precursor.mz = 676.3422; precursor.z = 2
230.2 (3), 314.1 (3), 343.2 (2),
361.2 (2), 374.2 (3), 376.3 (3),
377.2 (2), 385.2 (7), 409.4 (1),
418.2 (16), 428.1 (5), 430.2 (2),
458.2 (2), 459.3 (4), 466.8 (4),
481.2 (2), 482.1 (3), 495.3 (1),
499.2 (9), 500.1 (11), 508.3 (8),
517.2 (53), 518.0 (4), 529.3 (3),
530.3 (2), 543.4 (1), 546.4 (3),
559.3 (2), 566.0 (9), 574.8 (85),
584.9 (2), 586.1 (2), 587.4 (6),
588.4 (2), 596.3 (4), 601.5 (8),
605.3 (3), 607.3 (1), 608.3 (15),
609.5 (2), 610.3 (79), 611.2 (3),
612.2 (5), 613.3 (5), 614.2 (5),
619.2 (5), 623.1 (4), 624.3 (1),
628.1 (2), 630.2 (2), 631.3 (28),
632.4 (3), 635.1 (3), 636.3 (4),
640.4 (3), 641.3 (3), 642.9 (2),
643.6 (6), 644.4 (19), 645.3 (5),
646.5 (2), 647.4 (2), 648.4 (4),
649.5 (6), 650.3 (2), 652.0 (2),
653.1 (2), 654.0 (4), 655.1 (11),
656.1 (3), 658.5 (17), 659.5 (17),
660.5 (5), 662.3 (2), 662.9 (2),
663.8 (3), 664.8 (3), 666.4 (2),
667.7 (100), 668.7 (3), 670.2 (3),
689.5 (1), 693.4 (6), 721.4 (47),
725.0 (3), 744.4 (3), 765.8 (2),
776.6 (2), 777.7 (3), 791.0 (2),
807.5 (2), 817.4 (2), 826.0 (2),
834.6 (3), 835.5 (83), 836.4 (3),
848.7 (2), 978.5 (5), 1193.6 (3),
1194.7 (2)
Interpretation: (+229.16)-GSPHINPTDAN
Confidence in the match: high
Modified residues: a TMT 6/10/11-plex tag on the N-terminus; Elemental formula: C54[13C]4H91N16[15N]O20; Calculated mass: 1350.6731 Da; Bonds covered: 6 of 10; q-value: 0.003; Protein: Polymeric immunoglobulin receptor (Pigr, P15083); Organism: Rattus norvegicus; Peptide ends: one end was not made by the enzyme
Assignments:
667.7  parent-H2O++
574.8  b9++
835.5  b6
610.3  b10++
517.2  y5
721.4  b5
631.3  y6
418.2  b6++
608.3  b4
500.1  y5-NH3
499.2  y5-H2O
566.0  b9-H2O++
601.5  b10-H2O++
693.4  a5
614.2  y6-NH3
978.5  y9
518.0  y5 isotope
374.2  b2
836.4  b6 isotope
744.4  y7
632.4  y6 isotope
609.5  b4 isotope

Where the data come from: The specimen is from Rattus norvegicus. Protease: trypsin. Fragmentation was carried out by CID, with Orbitrap Fusion Lumos as the instrument. Fragment tolerance: 0.5 m/z.